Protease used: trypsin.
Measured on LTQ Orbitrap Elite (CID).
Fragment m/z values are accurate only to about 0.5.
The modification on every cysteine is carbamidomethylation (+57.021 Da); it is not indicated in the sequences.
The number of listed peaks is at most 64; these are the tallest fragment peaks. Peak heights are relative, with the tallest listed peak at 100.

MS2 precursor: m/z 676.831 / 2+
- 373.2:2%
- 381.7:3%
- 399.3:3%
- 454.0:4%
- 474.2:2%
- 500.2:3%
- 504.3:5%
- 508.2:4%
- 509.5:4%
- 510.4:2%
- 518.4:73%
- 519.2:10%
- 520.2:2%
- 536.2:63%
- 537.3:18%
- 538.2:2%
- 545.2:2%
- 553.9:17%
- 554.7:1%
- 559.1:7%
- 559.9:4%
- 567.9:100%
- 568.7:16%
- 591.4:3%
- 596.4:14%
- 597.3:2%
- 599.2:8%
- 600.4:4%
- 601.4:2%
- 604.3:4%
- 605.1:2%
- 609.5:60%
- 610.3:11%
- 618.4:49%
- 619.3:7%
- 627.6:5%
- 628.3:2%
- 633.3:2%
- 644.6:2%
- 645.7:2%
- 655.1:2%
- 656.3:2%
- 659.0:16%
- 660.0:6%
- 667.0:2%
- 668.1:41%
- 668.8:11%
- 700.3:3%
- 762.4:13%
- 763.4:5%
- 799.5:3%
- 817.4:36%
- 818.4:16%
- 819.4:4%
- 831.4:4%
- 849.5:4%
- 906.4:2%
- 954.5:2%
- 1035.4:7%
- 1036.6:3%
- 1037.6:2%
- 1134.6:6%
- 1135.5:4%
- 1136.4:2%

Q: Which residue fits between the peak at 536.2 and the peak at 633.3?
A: Spacing 97.1 -> proline (P), residue mass 97.1.

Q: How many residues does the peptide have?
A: Peptide length = 12 residues.

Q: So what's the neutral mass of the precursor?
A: That works out to 1351.647 Da: (m/z − 1.00728) × 2.

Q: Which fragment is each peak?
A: {"b3": 399.3, "y5": 504.3, "a4": 508.2, "b9²⁺ or b4-H2O": 518.4, "b4": 536.2, "b4 iso1": 537.3, "b10²⁺": 567.9, "y6": 591.4, "b11²⁺": 618.4, "b5": 633.3, "prec-H2O²⁺": 668.1, "b6": 762.4, "b6 iso1": 763.4, "y8": 817.4, "y8 iso1": 818.4, "b7-H2O": 831.4, "b7": 849.5, "b8": 906.4, "b9": 1035.4, "b9 iso1": 1036.6, "b10": 1134.6, "b10 iso1": 1135.5}

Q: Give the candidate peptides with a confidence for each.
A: RQNHPESGEVTV (near certain, 99%)

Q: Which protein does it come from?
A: Histone acetyltransferase p300 (EP300, Q09472), residues 1312 to 1323.

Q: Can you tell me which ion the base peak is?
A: The m/z 567.9 peak is b10²⁺, meaning the first 10 residues (RQNHPESGEV), charge 2+.

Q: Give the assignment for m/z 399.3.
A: m/z 399.3 = b3; the first 3 residues (RQN), charge 1+.